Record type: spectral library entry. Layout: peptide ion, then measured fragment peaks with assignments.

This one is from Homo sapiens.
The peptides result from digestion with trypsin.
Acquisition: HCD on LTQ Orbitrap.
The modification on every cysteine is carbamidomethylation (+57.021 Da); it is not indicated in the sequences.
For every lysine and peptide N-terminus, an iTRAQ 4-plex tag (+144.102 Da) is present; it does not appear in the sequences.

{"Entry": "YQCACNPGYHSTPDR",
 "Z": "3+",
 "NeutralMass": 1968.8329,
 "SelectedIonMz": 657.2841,
 "mz": [736.320,732.321,712.336,702.354,695.099,667.296,659.350,654.839,642.298,596.261,575.278,515.241,506.236,505.253,499.262,488.246,454.219,444.219,442.242,436.231,426.224,408.214,404.224,387.198,308.172,291.214,195.076,175.119,171.076,167.092,163.119,158.092,155.081,145.108,143.081,141.101,136.076,129.065,110.071,101.087],
 "i": [138,113,567,186,109,249,276,252,126,156,999,216,137,333,111,249,445,126,118,159,418,342,109,283,168,188,168,675,306,186,163,152,111,209,281,115,240,115,549,134],
 "annotation": ["","","y6+","","","b4+","","","","b3+","y5+","y9++","y9-H2O++","","","y4+","","","","b2+","","","","y3+","b1+","","","y1+","","","","y1-NH3+","int PG","tag ion","","","imm Y","","imm H",""]}
Certainty: very strong, 99%